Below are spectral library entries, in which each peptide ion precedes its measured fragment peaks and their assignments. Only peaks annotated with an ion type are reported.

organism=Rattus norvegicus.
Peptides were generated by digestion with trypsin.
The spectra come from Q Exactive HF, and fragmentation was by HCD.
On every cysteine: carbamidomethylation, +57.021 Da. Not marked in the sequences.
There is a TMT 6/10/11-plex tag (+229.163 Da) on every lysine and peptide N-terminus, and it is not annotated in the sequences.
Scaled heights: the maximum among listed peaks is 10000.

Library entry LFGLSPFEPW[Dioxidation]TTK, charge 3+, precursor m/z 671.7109
(893.495, 10000) y5
(747.462, 9932) b5
(578.372, 6270) y3
(447.252, 5967) y5^2
(376.276, 5571) y1
(660.430, 4785) b4
(477.325, 4653) y2
(729.453, 4417) b5-H2O
(217.134, 3481) int(PF-CO)
(1120.624, 3340) b8
(230.170, 3328) cleaved tag
(120.081, 3308) imm. F
(343.254, 3035) b1
(316.130, 2406) int(PW[Dioxidation])
(374.171, 2360) int(PFE)
(547.345, 2333) b3
(796.442, 2218) y4
(245.129, 2185) int(PF)
(102.056, 1948) imm. E
(991.579, 1865) b7
(490.327, 1411) b2
(1092.632, 1323) a8
(779.412, 1089) y4-NH3
(288.133, 1071) int(PW[Dioxidation]-CO)
(632.434, 1052) a4
(1022.539, 1008) y6
(438.245, 950) y5-H2O^2
(315.259, 840) a1
(277.118, 719) int(FE)
(417.177, 667) int(PW[Dioxidation]T)
(185.092, 540) int(SP)
(875.488, 524) y5-H2O
(1004.524, 519) y6-H2O
Confidence in the match: 90%

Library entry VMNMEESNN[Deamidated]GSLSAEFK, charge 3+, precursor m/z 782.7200
(810.458, 10000) y5
(523.345, 7617) y2
(376.276, 7056) y1
(723.426, 5996) y4
(834.406, 5288) b5
(652.389, 5273) y3
(963.450, 5127) b6
(705.364, 3547) b4
(230.171, 2573) cleaved tag
(574.326, 2529) b3
(1050.481, 2089) b7
(102.056, 2009) imm. E
(923.543, 1958) y6
(1164.523, 1761) b8
(460.280, 1187) b2
(329.239, 1030) b1
(1010.579, 991) y7
(120.081, 962) imm. F
(1405.591, 834) b11-H2O
(1182.620, 772) y9
(104.053, 757) imm. M
(1032.474, 754) b7-H2O
(634.378, 750) y3-H2O
(159.077, 730) int(SA)
(242.078, 693) int(N[Deamidated]GS-H2O)
(935.451, 685) a6
(201.124, 671) int(SL)
(173.129, 648) int(SL-CO)
(1406.574, 616) b11-NH3
(806.413, 556) a5
(792.448, 551) y5-H2O
(1336.574, 551) b10
(1423.604, 533) b11
(259.092, 510) int(EE)
(677.372, 490) a4
(145.061, 468) int(GS)
(288.119, 453) int(SAE)
(202.082, 439) int(SN)
(1033.461, 424) b7-NH3
(260.088, 415) int(N[Deamidated]GS)
(201.087, 371) int(AE)
(1279.561, 371) b9
(1146.511, 363) b8-H2O
(1136.535, 338) a8
(301.244, 332) a1
(945.437, 297) b6-H2O
(183.113, 295) int(SL-H2O)
(374.132, 287) int(SNN[Deamidated]G)
(1022.490, 284) a7
(287.099, 279) int(NN[Deamidated]G)
Confidence in the match: 98%

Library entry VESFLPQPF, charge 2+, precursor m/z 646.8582
(263.139, 10000) y2
(805.466, 5991) b5
(692.383, 5366) b4
(226.119, 3274) int(PQ)
(545.318, 1758) b3
(1030.576, 1589) b7
(120.081, 1370) imm. F
(183.150, 1078) int(LP-CO)
(664.390, 987) a4
(458.282, 985) b2
(230.171, 891) cleaved tag
(777.470, 889) a5
(211.144, 713) int(LP)
(674.371, 687) b4-H2O
(517.321, 646) a3
(1002.582, 644) a7
(198.124, 555) int(PQ-CO)
(101.072, 542) imm. Q
(166.086, 407) y1
(329.239, 395) b1
(430.289, 349) a2
(488.254, 317) y4
(902.513, 273) b6
(301.244, 194) a1
(339.202, 184) int(LPQ)
(261.161, 182) int(FL)
Confidence in the match: 99%

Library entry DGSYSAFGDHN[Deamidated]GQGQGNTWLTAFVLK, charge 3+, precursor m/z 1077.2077
(907.583, 10000) y6
(489.361, 7969) y2
(376.277, 7802) y1
(735.499, 6741) y4
(1071.531, 6399) p-NH3^3
(1129.501, 6390) b9
(1020.668, 5919) y7
(806.538, 5780) y5
(588.429, 4462) y3
(691.298, 4337) b11^2
(230.171, 3846) cleaved tag
(1381.586, 3077) b11
(1206.741, 3036) y8
(1266.549, 2712) b10
(1012.432, 2597) b18^2
(876.381, 2546) b15^2
(1003.432, 2523) b18-H2O^2
(810.385, 2470) b6
(110.072, 2394) imm. H
(961.906, 2351) b17^2
(957.448, 2350) b7
(345.197, 2322) b1
(1071.201, 2312) p-H2O^3
(1478.846, 2308) y11
(1162.003, 2054) b20^2
(1105.468, 2048) b19^2
(783.837, 1865) b13^2
(739.351, 1661) b5
(1307.779, 1603) y9
(652.313, 1534) b4
(1096.971, 1518) b19-NH3^2
(719.804, 1445) b12^2
(634.281, 1436) b10^2+i
(633.781, 1405) b10^2
(1321.608, 1358) b23^2
(1849.039, 1345) y15
(1239.048, 1311) b22-H2O^2
(1248.047, 1310) b22^2
(1051.059, 1250) y17^2
(904.889, 991) b16^2
(1204.027, 987) b21-NH3^2
(1663.950, 948) y13
(1212.555, 927) b21^2
(1096.472, 915) b19-H2O^2
(253.094, 912) int(DH)
(1014.467, 852) b8
(867.375, 817) b15-H2O^2
(812.339, 804) b14^2
(774.841, 560) b13-H2O^2
Confidence in the match: 99%